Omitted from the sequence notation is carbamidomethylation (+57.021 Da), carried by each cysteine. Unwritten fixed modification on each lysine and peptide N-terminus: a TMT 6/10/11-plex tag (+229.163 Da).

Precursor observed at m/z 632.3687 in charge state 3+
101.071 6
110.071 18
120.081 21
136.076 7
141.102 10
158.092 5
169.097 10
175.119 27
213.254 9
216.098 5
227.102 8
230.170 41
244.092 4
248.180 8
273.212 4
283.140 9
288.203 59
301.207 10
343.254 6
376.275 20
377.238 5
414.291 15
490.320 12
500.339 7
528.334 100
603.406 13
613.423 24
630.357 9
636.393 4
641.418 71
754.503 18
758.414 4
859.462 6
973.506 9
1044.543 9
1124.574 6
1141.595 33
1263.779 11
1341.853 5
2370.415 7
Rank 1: ALNLLPANTQINDIR
Confidence: 0.99
Elemental formula: C80[13C]4H144N23[15N]O25
Matched intensity: 76%
Cleavages seen: 12 of 14
From protein: Vam6/Vps39-like protein (VPS39, Q96JC1)
Protein positions: 787-801
Species: Homo sapiens
Observed mass: 1894.084 Da
Peaks accounted for:
ion	m/z
Q immonium	101.071
internal PA-CO	141.102
y1-NH3	158.092
internal PA	169.097
y1	175.119
internal NT	216.098
intact tag	230.170
a1	273.212
internal PAN	283.140
y2	288.203
b1	301.207
b2	414.291
a3	500.339
b3	528.334
a4	613.423
y5	630.357
b4	641.418
b5	754.503
y6	758.414
y7	859.462
y8	973.506
y9	1044.543
y10-NH3	1124.574
y10	1141.595

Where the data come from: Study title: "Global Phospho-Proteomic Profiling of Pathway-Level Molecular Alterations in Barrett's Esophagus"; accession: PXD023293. The material is from Homo sapiens. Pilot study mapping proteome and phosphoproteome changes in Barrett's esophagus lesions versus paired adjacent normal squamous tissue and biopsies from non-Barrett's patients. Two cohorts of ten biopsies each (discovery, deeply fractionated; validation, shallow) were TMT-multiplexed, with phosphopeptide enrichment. Sample details: material: esophageal biopsy; multiplexed: Barrett's esophagus, paired adjacent normal and non-Barrett's control biopsies. Proteolysis: trypsin. Tandem mass spectra were obtained on Q Exactive HF-X. Note that fragments of known charge are reported as if singly charged.